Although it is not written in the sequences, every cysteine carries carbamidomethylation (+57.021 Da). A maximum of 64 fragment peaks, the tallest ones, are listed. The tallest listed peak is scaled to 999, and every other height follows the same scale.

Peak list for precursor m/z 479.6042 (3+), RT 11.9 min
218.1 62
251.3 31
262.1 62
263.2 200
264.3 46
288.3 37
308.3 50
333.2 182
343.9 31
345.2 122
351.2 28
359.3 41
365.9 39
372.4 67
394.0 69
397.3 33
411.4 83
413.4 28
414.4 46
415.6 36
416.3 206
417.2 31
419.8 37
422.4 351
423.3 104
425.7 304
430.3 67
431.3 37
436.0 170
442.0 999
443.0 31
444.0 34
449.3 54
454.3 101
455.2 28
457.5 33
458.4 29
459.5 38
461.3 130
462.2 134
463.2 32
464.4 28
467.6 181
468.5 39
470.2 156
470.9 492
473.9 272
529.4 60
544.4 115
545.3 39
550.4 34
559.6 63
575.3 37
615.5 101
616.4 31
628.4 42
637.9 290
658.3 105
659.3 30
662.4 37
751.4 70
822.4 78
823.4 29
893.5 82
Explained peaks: y2 288.3 | y3 416.3 | y4 544.4 | y5 615.5 | y6(2+) 343.9 | y7(2+) 372.4 | y12(3+) 425.7 | b3 449.3 | b7 751.4 | b8 822.4 | b9 893.5 | b11(2+) 575.3 | b12(3+) 436.0 | p-H2O(3+) 473.9 | y3 13C 417.2 | y4 13C 545.3 | y5 13C 616.4 | b8 13C 823.4
Candidate: YREASSGAAKKRL
Probability: 0.99
Other possibilities: -
Mods: none
Elemental formula: C61H105N21O19
Theoretical neutral mass: 1435.7896 Da
Cleavages seen: 9 of 12
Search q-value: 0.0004
Protein match: Collagen alpha-1(VI) chain (COL6A1, P12109)
Protein positions: 927-939
Protein's organism: Homo sapiens
Precursor neutral mass: 1435.791 Da
Order not fixed by the main ion series: R2-E3, A4-S6

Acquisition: The biological material was derived from Homo sapiens. Conditions of this sample: method: Orbitrap Fusion Lumos, chymotrypsin digest, CID. Digestion: chymotrypsin. Frag. method: CID. Expect fragment mass errors of up to 0.5 m/z.